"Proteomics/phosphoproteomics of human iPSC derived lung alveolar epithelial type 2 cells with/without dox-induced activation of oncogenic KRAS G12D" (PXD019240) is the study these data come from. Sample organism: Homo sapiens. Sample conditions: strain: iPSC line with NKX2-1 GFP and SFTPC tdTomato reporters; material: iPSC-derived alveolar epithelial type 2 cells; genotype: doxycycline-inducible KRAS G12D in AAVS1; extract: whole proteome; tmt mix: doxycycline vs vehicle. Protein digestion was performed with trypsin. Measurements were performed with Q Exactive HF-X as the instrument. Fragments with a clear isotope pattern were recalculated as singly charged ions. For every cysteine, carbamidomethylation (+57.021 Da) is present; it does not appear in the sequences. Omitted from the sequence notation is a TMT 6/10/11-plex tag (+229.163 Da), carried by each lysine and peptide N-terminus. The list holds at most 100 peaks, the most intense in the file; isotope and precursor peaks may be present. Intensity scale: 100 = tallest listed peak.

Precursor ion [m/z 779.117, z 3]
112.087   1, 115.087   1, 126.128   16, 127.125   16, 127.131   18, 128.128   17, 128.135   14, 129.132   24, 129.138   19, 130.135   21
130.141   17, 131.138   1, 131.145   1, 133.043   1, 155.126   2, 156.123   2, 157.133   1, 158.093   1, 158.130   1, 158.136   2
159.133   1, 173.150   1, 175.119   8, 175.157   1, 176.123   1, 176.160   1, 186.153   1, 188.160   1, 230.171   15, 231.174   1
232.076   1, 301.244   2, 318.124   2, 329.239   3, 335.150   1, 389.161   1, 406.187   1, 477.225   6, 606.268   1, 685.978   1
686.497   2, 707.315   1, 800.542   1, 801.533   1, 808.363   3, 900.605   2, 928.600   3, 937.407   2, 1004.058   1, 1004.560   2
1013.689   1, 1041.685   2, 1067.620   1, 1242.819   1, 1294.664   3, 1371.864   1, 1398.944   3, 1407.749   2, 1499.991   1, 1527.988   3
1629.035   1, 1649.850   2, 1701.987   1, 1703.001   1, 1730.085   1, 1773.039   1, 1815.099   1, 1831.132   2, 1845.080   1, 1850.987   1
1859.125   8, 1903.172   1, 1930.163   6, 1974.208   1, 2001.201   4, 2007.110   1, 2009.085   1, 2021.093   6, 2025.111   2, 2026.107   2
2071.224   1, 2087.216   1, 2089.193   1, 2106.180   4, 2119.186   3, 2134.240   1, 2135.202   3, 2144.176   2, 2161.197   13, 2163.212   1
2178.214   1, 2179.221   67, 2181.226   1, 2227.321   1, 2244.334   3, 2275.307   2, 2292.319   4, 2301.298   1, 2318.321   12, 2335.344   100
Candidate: VKNQLKETTEAACR
Probability correct: 99%
Molecular formula: C91[13C]12H178N25[15N]3O30S
Matched intensity: 70%
Bonds covered: 13 of 13
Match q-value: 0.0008
Species: Homo sapiens
Marked peaks: [(112.087, "imm R-NH3"), (126.128, "reporter"), (127.125, "reporter"), (127.131, "reporter"), (128.128, "reporter"), (128.135, "reporter"), (129.132, "reporter"), (129.138, "reporter"), (130.135, "reporter"), (130.141, "reporter"), (131.138, "reporter"), (131.145, "reporter"), (133.043, "imm C(cam)"), (158.093, "y1-NH3"), (175.119, "y1"), (176.123, "y1 isotope"), (230.171, "cleaved tag"), (231.174, "cleaved tag isotope"), (301.244, "a1"), (318.124, "y2-NH3"), (329.239, "b1"), (335.150, "y2"), (389.161, "y3-NH3"), (406.187, "y3"), (477.225, "y4"), (606.268, "y5"), (686.497, "b2"), (707.315, "y6"), (800.542, "b3"), (808.363, "y7"), (900.605, "a4"), (928.600, "b4"), (937.407, "y8"), (1004.058, "y13++"), (1004.560, "y13++ isotope"), (1013.689, "a5"), (1041.685, "b5"), (1294.664, "y9"), (1398.944, "b6"), (1407.749, "y10"), (1499.991, "a7"), (1527.988, "b7"), (1629.035, "b8"), (1649.850, "y12"), (1730.085, "b9"), (1831.132, "a10"), (1859.125, "b10"), (1930.163, "b11"), (2001.201, "b12"), (2007.110, "y13"), (2335.344, "precursor")]